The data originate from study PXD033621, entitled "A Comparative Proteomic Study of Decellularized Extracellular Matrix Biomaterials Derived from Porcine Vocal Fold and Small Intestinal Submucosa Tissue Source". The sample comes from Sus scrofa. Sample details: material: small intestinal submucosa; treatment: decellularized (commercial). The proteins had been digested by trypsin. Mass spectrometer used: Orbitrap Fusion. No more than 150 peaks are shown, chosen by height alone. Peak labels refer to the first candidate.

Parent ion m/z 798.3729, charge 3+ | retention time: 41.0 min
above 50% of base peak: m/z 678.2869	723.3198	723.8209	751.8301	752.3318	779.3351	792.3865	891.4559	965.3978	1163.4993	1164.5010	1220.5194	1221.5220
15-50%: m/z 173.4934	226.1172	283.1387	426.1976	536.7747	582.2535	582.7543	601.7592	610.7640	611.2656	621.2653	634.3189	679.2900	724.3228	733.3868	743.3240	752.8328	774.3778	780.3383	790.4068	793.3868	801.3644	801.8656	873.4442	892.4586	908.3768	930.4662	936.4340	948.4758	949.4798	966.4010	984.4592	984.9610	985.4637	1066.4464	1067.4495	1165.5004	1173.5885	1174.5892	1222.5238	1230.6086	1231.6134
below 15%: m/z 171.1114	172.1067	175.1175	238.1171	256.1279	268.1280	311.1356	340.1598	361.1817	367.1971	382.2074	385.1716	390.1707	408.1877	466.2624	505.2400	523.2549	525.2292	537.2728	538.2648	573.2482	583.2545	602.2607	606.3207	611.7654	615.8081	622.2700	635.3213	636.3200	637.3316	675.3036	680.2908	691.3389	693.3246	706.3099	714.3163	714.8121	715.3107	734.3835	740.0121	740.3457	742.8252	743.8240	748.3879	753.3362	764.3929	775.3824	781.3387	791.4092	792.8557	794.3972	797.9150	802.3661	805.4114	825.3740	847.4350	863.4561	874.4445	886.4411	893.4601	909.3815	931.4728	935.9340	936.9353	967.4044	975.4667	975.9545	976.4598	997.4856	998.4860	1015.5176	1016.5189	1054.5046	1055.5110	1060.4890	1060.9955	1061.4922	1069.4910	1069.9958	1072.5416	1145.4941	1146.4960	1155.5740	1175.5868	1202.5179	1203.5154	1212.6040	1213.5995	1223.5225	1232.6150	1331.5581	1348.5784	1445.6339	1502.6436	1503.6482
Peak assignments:
175.1175: y1
361.1817: y3
621.2653: y5
311.1356: y5++
678.2869: y6
779.3351: y7
390.1707: y7++
908.3768: y8
965.3978: y9
1066.4464: y10
1163.4993: y11
582.2535: y11++
1220.5194: y12
610.7640: y12++
1348.5784: y13
1445.6339: y14
723.3198: y14++
1502.6436: y15
751.8301: y15++
801.3644: y16++
935.9340: y19++
984.4592: y20++
1069.4910: y22++
256.1279: b3
426.1976: b5
523.2549: b6
693.3246: b8
792.3865: b9
891.4559: b10
948.4758: b11
1173.5885: b13
1230.6086: b14
1145.4941: y11-H2O
573.2482: y11-H2O++
1202.5179: y12-H2O
601.7592: y12-H2O++
1331.5581: y13-NH3
714.3163: y14-H2O++
714.8121: y14-NH3++
742.8252: y15-H2O++
743.3240: y15-NH3++
792.8557: y16-NH3++
975.9545: y20-NH3++
1060.4890: y22-H2O++
238.1171: b3-H2O
408.1877: b5-H2O
505.2400: b6-H2O
675.3036: b8-H2O
774.3778: b9-H2O
873.4442: b10-H2O
930.4662: b11-H2O
1155.5740: b13-H2O
1212.6040: b14-H2O
764.3929: a9
863.4561: a10
226.1172: PQ internal
268.1280: GPP(+15.99) internal
283.1387: GPQ internal
340.1598: GPQG internal
367.1971: PP(+15.99)GV internal
382.2074: VGPQ internal
385.1716: PTGE internal
466.2624: PP(+15.99)GVV internal
538.2648: PQGPTG internal
582.7543: y11++ isotope
583.2545: y11++ 2nd isotope
602.2607: y12-H2O++ isotope
611.2656: y12++ isotope
611.7654: y12++ 2nd isotope
622.2700: y5 isotope
679.2900: y6 isotope
680.2908: y6 2nd isotope
715.3107: y14-NH3++ isotope
723.8209: y14++ isotope
724.3228: y14++ 2nd isotope
743.8240: y15-NH3++ isotope
752.3318: y15++ isotope
752.8328: y15++ 2nd isotope
753.3362: y15++ 3rd isotope
775.3824: b9-H2O isotope
780.3383: y7 isotope
781.3387: y7 2nd isotope
793.3868: b9 isotope
794.3972: b9 2nd isotope
801.8656: y16++ isotope
802.3661: y16++ 2nd isotope
874.4445: b10-H2O isotope
892.4586: b10 isotope
893.4601: b10 2nd isotope
909.3815: y8 isotope
931.4728: b11-H2O isotope
936.4340: y19++ isotope
936.9353: y19++ 2nd isotope
949.4798: b11 isotope
966.4010: y9 isotope
967.4044: y9 2nd isotope
976.4598: y20-NH3++ isotope
984.9610: y20++ isotope
985.4637: y20++ 2nd isotope
1060.9955: y22-H2O++ isotope
1061.4922: y22-H2O++ 2nd isotope
1067.4495: y10 isotope
1069.9958: y22++ isotope
1146.4960: y11-H2O isotope
1164.5010: y11 isotope
1165.5004: y11 2nd isotope
1174.5892: b13 isotope
1175.5868: b13 2nd isotope
1203.5154: y12-H2O isotope
1213.5995: b14-H2O isotope
1221.5220: y12 isotope
1222.5238: y12 2nd isotope
1223.5225: y12 3rd isotope
1231.6134: b14 isotope
1232.6150: b14 2nd isotope
1503.6482: y15 isotope
Shortlist: {"TGPP(+15.99)GPP(+15.99)GVVGPQGPTGETGP(+15.99)M(+15.99)GER": "75%"}